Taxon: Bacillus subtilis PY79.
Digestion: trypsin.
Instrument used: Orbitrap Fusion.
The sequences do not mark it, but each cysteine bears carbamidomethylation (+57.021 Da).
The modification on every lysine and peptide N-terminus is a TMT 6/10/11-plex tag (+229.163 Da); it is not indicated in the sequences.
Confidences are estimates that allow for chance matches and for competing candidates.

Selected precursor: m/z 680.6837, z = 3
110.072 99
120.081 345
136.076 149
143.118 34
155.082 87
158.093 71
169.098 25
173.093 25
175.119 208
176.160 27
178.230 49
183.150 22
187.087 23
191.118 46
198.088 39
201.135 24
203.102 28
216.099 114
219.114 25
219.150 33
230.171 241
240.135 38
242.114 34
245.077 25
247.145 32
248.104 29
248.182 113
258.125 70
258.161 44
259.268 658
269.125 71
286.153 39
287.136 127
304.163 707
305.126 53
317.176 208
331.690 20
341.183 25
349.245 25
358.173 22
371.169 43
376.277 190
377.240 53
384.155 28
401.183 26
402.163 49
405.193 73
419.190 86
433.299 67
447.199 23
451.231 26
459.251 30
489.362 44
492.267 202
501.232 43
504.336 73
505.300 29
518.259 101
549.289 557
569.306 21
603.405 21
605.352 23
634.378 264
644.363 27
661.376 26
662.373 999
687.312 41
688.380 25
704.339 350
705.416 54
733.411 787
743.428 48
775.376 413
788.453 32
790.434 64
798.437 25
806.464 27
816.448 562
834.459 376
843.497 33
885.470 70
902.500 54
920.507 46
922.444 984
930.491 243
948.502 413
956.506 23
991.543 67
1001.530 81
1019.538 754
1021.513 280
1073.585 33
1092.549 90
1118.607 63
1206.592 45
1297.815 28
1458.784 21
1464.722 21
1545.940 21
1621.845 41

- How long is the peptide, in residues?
  A total of 16 residues.

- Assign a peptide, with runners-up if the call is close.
  FDGIATNAVFAWVDER, probability 99%

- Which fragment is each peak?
  120.081 = imm F; 155.082 = AT-H2O internal; 158.093 = y1-NH3; 173.093 = AT internal; 175.119 = y1; 191.118 = FA-CO internal; 198.088 = TN-H2O internal; 216.099 = TN internal; 219.114 = FA internal; 219.150 = VF-CO internal; 230.171 = intact tag; 245.077 = DE internal; 247.145 = VF internal; 258.125 = AW internal; 286.153 = y2-H2O; 287.136 = y2-NH3; 304.163 = y2; 349.245 = a1; 358.173 = ATNA internal; 377.240 = b1; 401.183 = y3-H2O; 402.163 = y3-NH3; 405.193 = FAW internal; 419.190 = y3; 492.267 = b2; 501.232 = y4-NH3; 518.259 = y4; 549.289 = b3; 634.378 = a4; 644.363 = b4-H2O; 662.373 = b4; 687.312 = y5-NH3; 704.339 = y5; 705.416 = a5; 733.411 = b5; 775.376 = y6; 806.464 = a6; 816.448 = b6-H2O; 834.459 = b6; 920.507 = a7; 922.444 = y7; 930.491 = b7-H2O; 948.502 = b7; 991.543 = a8; 1001.530 = b8-H2O; 1019.538 = b8; 1021.513 = y8; 1092.549 = y9; 1118.607 = b9; 1206.592 = y10